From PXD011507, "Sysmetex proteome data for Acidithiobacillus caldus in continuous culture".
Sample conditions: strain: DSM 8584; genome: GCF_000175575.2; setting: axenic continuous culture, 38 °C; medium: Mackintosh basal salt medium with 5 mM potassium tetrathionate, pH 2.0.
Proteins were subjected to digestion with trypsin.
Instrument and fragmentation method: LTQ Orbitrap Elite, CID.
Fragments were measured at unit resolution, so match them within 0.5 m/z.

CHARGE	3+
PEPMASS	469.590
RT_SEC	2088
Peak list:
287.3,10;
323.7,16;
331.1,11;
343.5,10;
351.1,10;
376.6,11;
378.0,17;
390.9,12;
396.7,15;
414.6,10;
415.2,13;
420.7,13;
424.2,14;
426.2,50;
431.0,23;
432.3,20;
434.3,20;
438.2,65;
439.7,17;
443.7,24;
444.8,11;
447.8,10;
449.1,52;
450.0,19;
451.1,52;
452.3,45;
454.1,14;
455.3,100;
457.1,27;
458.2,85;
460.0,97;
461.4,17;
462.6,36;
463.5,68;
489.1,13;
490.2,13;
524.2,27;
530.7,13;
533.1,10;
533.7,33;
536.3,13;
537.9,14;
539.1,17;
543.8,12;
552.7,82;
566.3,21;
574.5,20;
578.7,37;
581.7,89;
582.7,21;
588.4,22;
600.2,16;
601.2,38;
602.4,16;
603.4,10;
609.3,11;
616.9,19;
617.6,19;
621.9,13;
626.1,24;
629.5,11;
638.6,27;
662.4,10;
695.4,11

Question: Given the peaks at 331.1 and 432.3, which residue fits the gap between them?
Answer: Spacing 101.2 -> threonine (T), residue mass 101.0.

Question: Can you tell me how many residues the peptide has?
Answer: 12 residues long.

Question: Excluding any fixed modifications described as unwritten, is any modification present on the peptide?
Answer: No, there is none to report.

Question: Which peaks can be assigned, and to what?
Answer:
ion	m/z
y3	331.1
y4	432.3
b7++	438.2
y10++	552.7
b10++	588.4
b11++	616.9
y6	662.4

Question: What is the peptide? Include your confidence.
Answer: FRGERVETTVGR
Match confidence: 99%

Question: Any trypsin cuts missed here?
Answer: 2 missed: after R2 and R5.

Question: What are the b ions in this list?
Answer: b7, b10 and b11.